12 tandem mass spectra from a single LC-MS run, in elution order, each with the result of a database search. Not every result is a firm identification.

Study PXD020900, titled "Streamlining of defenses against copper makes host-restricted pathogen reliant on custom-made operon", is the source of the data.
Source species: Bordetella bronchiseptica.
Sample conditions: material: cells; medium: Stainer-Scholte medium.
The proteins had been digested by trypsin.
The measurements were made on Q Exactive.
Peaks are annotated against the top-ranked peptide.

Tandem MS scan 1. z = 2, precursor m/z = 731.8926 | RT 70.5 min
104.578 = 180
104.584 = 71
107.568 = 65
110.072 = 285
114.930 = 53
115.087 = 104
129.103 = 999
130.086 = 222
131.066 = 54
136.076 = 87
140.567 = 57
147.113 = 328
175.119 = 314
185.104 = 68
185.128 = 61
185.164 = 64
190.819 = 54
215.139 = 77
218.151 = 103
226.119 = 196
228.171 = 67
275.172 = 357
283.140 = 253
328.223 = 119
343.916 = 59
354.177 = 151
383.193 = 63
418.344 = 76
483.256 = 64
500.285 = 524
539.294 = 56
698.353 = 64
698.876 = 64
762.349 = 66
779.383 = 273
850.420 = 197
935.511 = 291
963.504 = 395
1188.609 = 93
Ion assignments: 147.11: y1, 218.15: y2, 275.17: y3, 500.29: y5, 185.10: b1, 779.38: b6, 850.42: b7, 963.50: b8, 1188.61: b10, 129.10: y1-H2O, 130.09: y1-NH3, 483.26: y5-NH3, 762.35: b6-NH3, 935.51: a8, 185.13: internal-AL, 215.14: internal-TL, 226.12: internal-PQ, 283.14: internal-PQG, 354.18: internal-PQGA, 110.07: immonium H
Putative IDs:
1) [+27.9949]-RHQTLDALPQGAK 80%

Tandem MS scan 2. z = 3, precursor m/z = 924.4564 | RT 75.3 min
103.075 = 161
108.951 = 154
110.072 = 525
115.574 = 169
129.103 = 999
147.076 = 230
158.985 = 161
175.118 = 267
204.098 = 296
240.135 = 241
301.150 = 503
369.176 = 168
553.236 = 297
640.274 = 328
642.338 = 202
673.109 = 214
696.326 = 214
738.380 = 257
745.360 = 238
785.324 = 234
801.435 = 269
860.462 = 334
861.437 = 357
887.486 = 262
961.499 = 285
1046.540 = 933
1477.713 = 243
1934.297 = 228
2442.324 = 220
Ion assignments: 147.08: y1, 204.10: y2, 301.15: y3, 738.38: y15²⁺, 553.24: b6, 640.27: b7, 696.33: b15²⁺, 240.14: internal-APA, 369.18: internal-PAAE, 110.07: immonium H
Putative IDs:
1) EASGAHSPADTAAKPPSTPAPAAEQKPGQ as its M+2 isotope 90%
Share of listed intensity explained: 34%; Backbone bonds with an ion: 7 of 28

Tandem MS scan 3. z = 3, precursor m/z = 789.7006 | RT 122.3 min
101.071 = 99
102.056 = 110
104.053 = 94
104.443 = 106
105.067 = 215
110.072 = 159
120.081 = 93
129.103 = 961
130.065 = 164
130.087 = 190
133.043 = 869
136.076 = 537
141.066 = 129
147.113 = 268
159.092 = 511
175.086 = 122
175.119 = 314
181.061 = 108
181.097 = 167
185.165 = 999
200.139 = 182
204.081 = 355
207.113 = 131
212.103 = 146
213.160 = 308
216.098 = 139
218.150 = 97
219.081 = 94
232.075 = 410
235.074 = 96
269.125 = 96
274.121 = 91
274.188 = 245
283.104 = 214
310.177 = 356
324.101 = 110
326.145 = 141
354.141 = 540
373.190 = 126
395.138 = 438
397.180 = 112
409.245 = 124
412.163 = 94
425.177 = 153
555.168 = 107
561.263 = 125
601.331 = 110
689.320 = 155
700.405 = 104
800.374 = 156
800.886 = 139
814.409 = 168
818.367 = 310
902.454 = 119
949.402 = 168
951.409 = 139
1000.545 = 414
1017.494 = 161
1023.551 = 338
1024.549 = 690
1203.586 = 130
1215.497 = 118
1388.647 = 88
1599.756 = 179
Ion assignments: 147.11: y1, 310.18: y2, 409.25: y3, 700.41: y5, 902.45: y7, 1017.49: y8, 1203.59: y10, 1388.65: y12, 1599.76: y14, 800.37: y14²⁺, 213.16: b2, 373.19: b3, 129.10: y1-H2O, 130.09: y1-NH3, 185.17: a2, 269.13: internal-PNG, 395.14: internal-C[+57.0215]AY, 397.18: internal-PNGQ, 555.17: internal-C[+57.0215]AYC[+57.0215], 101.07: immonium Q, 133.04: immonium C(cam), 136.08: immonium Y
Putative IDs:
1) VIC[+57.0215]AYC[+57.0215]PNGQSVDSDKYVYK as its M+1 isotope 98%
Share of listed intensity explained: 44%; Backbone bonds with an ion: 11 of 19

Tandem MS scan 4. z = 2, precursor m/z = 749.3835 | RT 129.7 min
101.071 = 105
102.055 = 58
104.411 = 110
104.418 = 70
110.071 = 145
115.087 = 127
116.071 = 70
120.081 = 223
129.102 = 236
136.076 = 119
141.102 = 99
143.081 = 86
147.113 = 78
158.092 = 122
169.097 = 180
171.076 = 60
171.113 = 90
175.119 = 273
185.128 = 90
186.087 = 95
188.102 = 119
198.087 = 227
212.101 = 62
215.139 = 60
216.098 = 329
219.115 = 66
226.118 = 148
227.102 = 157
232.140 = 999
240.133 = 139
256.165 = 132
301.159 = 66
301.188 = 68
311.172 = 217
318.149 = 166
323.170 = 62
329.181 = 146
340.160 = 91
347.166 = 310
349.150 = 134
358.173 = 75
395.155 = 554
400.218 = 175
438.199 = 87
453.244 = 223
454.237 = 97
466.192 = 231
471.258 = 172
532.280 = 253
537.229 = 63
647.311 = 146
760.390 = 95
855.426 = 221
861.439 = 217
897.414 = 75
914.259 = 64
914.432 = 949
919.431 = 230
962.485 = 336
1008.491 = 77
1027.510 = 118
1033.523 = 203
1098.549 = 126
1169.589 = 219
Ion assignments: 175.12: y1, 232.14: y2, 347.17: y3, 914.43: y8, 1027.51: y9, 1098.55: y10, 1169.59: y11, 216.10: b2, 329.18: b3, 400.22: b4, 471.26: b5, 158.09: y1-NH3, 897.41: y8-NH3, 198.09: b2-H2O, 311.17: b3-H2O, 453.24: b5-H2O, 188.10: a2, 301.19: a3, 115.09: internal-AA-CO, 143.08: internal-AA, 185.13: internal-IA, 215.14: internal-TI, 226.12: internal-PQ, 256.17: internal-IAA, 101.07: immonium Q
Putative IDs:
1) NTIAAIPQVQDN[+0.9840]GR 99%
Share of listed intensity explained: 50%; Backbone bonds with an ion: 8 of 13

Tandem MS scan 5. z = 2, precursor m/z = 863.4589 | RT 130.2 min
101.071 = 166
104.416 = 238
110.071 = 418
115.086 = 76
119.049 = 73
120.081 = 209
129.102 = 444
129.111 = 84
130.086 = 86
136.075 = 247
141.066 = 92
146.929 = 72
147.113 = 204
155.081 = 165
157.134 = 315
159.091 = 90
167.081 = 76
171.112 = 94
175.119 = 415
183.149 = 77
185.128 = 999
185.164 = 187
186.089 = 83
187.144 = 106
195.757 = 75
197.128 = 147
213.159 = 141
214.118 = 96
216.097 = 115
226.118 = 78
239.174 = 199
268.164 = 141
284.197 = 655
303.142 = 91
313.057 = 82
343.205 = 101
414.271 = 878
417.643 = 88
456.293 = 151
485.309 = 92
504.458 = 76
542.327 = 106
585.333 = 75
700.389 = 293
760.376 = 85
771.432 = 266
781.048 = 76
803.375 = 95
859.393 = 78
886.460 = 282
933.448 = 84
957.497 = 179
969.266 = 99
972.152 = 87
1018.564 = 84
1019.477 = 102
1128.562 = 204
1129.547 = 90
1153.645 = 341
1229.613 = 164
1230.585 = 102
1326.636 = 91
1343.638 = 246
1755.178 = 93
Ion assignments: 147.11: y1, 414.27: y4, 485.31: y5, 542.33: y6, 700.39: y8, 771.43: y9, 886.46: y10, 957.50: y11, 1128.56: y13, 1229.61: y14, 1343.64: y15, 185.13: b2, 284.20: b3, 129.10: y1-H2O, 130.09: y1-NH3, 1326.64: y15-NH3, 157.13: a2, 155.08: internal-PG, 171.11: internal-GL, 185.16: internal-LV-CO, 186.09: internal-NA, 213.16: internal-LV, 214.12: internal-VN, 216.10: internal-NT, 226.12: internal-GAP, 268.16: internal-PGL
Putative IDs:
1) ALVVNTGNAN[+0.9840]AGTGAPGLK 99%
Share of listed intensity explained: 57%; Backbone bonds with an ion: 13 of 18

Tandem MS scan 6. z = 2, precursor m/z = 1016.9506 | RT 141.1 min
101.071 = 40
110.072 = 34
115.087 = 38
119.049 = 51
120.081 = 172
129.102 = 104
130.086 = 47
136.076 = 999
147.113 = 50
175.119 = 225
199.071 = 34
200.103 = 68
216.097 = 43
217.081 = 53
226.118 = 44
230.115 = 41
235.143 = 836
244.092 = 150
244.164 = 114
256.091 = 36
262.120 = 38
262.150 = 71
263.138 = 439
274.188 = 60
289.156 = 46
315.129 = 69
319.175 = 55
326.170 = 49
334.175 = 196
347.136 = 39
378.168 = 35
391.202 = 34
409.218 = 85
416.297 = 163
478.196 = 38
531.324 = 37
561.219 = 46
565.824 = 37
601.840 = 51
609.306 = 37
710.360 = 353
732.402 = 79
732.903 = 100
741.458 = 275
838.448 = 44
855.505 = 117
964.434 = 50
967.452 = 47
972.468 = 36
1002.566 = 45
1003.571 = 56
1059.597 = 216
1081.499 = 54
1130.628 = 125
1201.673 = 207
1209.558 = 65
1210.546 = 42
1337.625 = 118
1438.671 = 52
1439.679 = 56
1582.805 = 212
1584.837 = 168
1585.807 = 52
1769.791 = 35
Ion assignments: 175.12: y1, 262.15: y2, 409.22: y3, 710.36: y6, 967.45: y8, 1081.50: y9, 1209.56: y10, 1337.63: y12, 1438.67: y13, 1769.79: y16, 263.14: b2, 378.17: b3, 391.20: y3-H2O, 235.14: a2, 199.07: internal-DT-H2O, 200.10: internal-AQ, 216.10: internal-NE-CO, 217.08: internal-DT, 226.12: internal-QP, 230.12: internal-TGA, 244.09: internal-NE, 101.07: immonium Q, 120.08: immonium F, 136.08: immonium Y, 1439.68: y13+i
Putative IDs:
1) YVDTDTGAQNEQPGFFSR as its M+1 isotope 90%
Share of listed intensity explained: 56%; Backbone bonds with an ion: 11 of 17

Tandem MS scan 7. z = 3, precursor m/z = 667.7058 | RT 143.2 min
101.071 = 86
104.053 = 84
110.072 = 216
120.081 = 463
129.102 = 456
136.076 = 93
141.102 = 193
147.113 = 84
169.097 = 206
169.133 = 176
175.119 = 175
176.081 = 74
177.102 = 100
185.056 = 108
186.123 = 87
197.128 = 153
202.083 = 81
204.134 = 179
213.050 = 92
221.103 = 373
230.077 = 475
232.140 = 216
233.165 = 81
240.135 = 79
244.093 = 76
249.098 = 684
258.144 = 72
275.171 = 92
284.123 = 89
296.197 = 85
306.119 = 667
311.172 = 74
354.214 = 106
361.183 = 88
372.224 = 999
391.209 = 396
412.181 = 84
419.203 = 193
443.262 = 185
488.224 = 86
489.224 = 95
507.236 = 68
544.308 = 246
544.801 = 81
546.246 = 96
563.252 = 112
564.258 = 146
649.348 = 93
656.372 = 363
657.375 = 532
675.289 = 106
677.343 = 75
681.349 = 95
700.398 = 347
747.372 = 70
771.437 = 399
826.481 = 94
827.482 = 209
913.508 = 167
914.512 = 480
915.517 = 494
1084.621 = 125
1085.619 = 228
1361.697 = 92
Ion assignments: 147.11: y1, 204.13: y2, 275.17: y3, 372.22: y4, 443.26: y5, 544.31: y6, 700.40: y8, 771.44: y9, 230.08: b2, 129.10: y1-H2O, 186.12: y2-H2O, 258.14: y3-NH3, 354.21: y4-H2O, 213.05: b2-NH3, 202.08: a2, 240.14: internal-APA, 296.20: internal-PVV, 104.05: immonium M, 120.08: immonium F
Putative IDs:
1) DNMKKPVVGFIAGVTAPAGK as its M+1 isotope 99%
Share of listed intensity explained: 35%; Backbone bonds with an ion: 9 of 19

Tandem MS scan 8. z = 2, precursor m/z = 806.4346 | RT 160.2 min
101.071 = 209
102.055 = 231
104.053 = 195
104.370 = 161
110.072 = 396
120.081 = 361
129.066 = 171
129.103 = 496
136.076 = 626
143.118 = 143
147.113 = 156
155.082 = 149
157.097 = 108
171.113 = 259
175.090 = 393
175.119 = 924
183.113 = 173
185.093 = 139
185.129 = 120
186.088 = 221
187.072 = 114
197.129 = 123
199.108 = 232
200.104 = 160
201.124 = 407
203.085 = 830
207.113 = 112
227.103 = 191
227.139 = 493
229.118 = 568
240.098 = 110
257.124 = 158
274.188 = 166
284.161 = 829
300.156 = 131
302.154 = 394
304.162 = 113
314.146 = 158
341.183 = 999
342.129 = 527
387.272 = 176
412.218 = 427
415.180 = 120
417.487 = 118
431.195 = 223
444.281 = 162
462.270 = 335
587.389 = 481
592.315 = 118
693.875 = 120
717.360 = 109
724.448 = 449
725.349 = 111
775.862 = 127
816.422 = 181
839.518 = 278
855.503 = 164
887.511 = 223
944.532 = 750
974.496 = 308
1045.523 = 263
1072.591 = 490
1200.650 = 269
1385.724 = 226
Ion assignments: 175.12: y1, 274.19: y2, 387.27: y3, 587.39: y5, 724.45: y6, 887.51: y7, 944.53: y8, 1072.59: y9, 1200.65: y10, 1385.72: y13, 227.14: b2, 284.16: b3, 341.18: b4, 412.22: b5, 592.32: y10-NH3²⁺, 129.07: internal-GA, 129.10: internal-VG-CO, 157.10: internal-VG, 183.11: internal-SL-H2O, 186.09: internal-QG, 200.10: internal-AQ, 201.12: internal-SL, 257.12: internal-QQ, 314.15: internal-QQG, 101.07: immonium Q, 110.07: immonium H, 136.08: immonium Y
Putative IDs:
1) [+27.9949]-VVGGAQQGYHSLLVR 90%
Share of listed intensity explained: 55%; Backbone bonds with an ion: 12 of 14

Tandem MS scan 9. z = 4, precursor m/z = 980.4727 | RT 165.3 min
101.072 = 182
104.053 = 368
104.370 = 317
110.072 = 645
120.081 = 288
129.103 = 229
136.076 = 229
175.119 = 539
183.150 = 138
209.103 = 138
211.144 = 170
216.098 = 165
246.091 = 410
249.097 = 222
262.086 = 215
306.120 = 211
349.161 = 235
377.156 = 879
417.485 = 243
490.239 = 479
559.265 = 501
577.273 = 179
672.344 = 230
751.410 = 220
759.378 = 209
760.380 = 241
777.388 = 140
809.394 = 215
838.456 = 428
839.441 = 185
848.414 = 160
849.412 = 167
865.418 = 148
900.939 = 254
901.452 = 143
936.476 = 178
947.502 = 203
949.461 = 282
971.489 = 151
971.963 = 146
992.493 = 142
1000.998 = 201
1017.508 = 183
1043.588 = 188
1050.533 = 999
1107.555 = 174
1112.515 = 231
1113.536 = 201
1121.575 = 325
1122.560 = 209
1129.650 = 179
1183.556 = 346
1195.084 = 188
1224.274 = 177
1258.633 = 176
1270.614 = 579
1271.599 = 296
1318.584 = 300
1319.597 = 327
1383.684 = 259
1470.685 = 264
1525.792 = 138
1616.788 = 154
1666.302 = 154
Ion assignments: 175.12: y1, 751.41: y7, 838.46: y8, 1050.53: y10, 1121.58: y11, 1258.63: y12, 1616.79: y16, 900.94: y18²⁺, 936.48: y19²⁺, 1001.00: y20²⁺, 1195.08: y24²⁺, 1017.51: y31³⁺, 246.09: b2, 1318.58: b13, 992.49: y20-NH3²⁺, 104.05: immonium M, 110.07: immonium H, 1319.60: b13+i
Putative IDs:
1) MNTNTPAHPPEGAPLSEATQ[+0.9840]AALASAEHAPDSPGATHIR as its M+2 isotope 55%
2) MNTNTPAHPPEGAPLSEATQAALASAEHAPDSPGATHIR as its M+3 isotope 30%

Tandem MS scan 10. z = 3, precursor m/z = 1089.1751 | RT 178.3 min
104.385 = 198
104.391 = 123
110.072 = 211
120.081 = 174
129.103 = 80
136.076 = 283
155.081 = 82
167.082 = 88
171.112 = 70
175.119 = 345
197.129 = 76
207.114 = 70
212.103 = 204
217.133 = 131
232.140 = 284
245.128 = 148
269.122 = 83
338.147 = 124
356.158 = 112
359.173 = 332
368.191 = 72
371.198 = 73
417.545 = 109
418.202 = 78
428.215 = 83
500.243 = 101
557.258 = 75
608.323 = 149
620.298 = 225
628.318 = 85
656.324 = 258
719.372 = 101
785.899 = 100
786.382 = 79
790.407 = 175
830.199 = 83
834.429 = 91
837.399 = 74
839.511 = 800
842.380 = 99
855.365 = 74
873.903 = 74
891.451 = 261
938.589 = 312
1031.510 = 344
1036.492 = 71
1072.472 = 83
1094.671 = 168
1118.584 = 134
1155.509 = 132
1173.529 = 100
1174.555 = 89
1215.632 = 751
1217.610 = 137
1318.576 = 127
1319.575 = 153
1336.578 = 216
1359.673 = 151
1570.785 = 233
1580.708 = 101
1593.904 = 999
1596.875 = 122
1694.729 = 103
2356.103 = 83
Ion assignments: 175.12: y1, 232.14: y2, 418.20: y4, 620.30: y6, 719.37: y7, 790.41: y8, 891.45: y9, 1118.58: y12, 1215.63: y13, 608.32: y13²⁺, 1359.67: y15, 1570.79: y17, 785.90: y17²⁺, 842.38: b8, 1072.47: b10, 1173.53: b11, 1336.58: b12, 1580.71: b14, 1694.73: b15, 1155.51: b11-H2O, 1318.58: b12-H2O, 1319.58: b12-NH3, 2356.10: b23-H2O, 155.08: internal-PG, 171.11: internal-GL, 212.10: internal-NP, 217.13: internal-PF-CO, 245.13: internal-PF, 269.12: internal-PNG, 356.16: internal-PNGS, 359.17: internal-PFN, 110.07: immonium H, 120.08: immonium F, 136.08: immonium Y
Putative IDs:
1) YIDNHGAATETYPFNPNGSPGGLTAVTTADGR as its M+1 isotope 70%
2) YIDNHGAATETYPFN[+0.9840]PNGSPGGLTAVTTADGR 15%
3) YIDNHGAATETYPFNPN[+0.9840]GSPGGLTAVTTADGR 10%

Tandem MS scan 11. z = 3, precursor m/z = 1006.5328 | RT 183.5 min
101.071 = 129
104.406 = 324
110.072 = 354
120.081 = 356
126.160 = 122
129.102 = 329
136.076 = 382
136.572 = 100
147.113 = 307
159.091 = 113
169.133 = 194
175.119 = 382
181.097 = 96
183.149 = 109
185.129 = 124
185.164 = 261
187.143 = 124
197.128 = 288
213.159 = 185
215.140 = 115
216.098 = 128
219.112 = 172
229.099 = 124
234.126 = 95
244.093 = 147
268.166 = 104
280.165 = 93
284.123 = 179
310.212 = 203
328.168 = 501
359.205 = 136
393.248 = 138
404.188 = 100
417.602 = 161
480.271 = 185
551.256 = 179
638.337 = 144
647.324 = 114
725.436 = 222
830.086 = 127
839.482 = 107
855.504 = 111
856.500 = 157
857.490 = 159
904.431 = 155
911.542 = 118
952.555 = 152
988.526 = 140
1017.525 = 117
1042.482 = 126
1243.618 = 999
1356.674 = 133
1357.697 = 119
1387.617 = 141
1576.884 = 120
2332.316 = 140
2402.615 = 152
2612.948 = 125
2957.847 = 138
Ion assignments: 175.12: y1, 480.27: y4, 638.34: y6, 904.43: y8, 1017.53: y9, 1243.62: y11, 229.10: b2, 328.17: b3, 268.17: internal-GPL, 310.21: internal-PVI, 551.26: internal-PQGPNG, 101.07: immonium Q, 110.07: immonium H
Putative IDs:
1) MPVITTASVPQGPNGPLIPEIHESAPHAR as its M+1 isotope 80%
2) MPVITTASVPQGPN[+0.9840]GPLIPEIHESAPHAR 5%

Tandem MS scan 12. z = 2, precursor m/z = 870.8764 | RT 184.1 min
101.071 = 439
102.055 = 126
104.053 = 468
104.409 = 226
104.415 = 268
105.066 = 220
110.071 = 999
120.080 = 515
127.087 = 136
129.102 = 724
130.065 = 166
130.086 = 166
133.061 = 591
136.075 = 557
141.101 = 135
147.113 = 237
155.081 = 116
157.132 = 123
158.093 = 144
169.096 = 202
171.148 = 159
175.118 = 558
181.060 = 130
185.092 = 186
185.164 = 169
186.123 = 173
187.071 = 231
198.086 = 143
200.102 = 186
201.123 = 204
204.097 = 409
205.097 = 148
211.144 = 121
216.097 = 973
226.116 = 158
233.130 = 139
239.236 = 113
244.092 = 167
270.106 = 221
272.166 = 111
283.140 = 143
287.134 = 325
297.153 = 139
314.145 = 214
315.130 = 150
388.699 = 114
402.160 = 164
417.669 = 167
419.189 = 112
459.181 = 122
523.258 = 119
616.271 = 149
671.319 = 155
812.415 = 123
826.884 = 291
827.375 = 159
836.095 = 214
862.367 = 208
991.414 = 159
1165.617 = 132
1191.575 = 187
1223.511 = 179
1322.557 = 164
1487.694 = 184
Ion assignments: 133.06: y1, 204.10: y2, 419.19: y4, 616.27: b5, 862.37: b7, 991.41: b8, 1223.51: b10, 1322.56: b11, 187.07: y2-NH3, 314.15: y3-H2O, 315.13: y3-NH3, 402.16: y4-NH3, 283.14: b3-H2O, 287.13: internal-SQA, 101.07: immonium Q, 102.06: immonium E, 104.05: immonium M
Putative IDs:
1) N[+0.9840]GKWEM[+15.9949]VETMVSQAN 95%
Share of listed intensity explained: 28%; Backbone bonds with an ion: 7 of 14